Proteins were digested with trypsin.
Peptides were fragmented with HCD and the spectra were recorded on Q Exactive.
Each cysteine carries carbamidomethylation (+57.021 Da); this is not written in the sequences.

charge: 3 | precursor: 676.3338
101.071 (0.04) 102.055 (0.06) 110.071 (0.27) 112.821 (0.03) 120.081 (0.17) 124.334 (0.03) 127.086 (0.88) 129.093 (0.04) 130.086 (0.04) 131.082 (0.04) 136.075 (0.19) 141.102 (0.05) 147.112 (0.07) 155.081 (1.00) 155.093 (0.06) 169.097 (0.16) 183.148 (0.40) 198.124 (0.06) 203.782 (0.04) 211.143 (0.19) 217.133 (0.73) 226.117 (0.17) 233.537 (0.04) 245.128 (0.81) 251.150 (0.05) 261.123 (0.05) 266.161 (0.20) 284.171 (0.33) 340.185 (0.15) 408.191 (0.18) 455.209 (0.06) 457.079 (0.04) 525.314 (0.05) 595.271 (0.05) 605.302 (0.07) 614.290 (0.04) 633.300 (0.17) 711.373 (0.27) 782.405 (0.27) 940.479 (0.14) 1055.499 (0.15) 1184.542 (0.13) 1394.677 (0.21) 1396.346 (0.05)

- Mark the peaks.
    147.112 y(1)
  284.171 y(2)
  525.314 y(4)
  711.373 y(6)
  782.405 y(7)
  940.479 y(9)
  1055.499 y(10)
  1184.542 y(11)
  1394.677 y(13)
  155.081 b(2)
  226.117 b(3)
  633.300 b(6)
  130.086 y(1)-NH3
  266.161 y(2)-H2O
  127.086 a(2)
  198.124 a(3)
  605.302 a(6)
  141.102 int(PA-CO)
  169.097 int(PA)
  183.148 int(PL-CO)
  211.143 int(PL)
  217.133 int(PF-CO)
  245.128 int(PF)
  251.150 int(LH)
  261.123 int(YP)
  340.185 int(PLE)
  408.191 int(PFY)
  455.209 int(PLED)
  101.071 imm Q
  102.055 imm E
  110.071 imm H
  120.081 imm F
  136.075 imm Y

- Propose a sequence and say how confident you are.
  GPAPFYPLEDGTAGEQLHK (confidence 99%)

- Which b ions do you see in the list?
  b2, b3 and b6.

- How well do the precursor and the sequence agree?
  The expected m/z is 676.3338, making the error 0.0 ppm.

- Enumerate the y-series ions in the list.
  y1, y2, y4, y6, y7, y9, y10, y11 and y13.

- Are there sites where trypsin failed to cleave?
  No missed sites.